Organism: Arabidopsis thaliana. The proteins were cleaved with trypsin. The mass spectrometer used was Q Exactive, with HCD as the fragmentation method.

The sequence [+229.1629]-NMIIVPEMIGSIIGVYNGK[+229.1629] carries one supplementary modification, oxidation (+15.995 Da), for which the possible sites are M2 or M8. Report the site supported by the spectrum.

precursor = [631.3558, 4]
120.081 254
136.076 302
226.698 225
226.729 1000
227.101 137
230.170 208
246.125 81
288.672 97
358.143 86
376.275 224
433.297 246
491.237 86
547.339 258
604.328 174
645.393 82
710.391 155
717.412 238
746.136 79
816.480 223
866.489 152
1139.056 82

Modified at M2: [+229.1629]-NM[+15.9949]IIVPEMIGSIIGVYNGK[+229.1629]. With the modification on M2 there is a fit to b3 at 604.328, b4 at 717.412 and b5 at 816.480; with it on M8 there is not.

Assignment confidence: very strong, 99%
Labelled peaks:
immonium Y 136.08
internal PE 227.10
intact tag 230.17
internal PEM 358.14
y1 376.28
y2 433.30
b2 491.24
y3 547.34
b3 604.33
y4 710.39
b4 717.41
b5 816.48
y6 866.49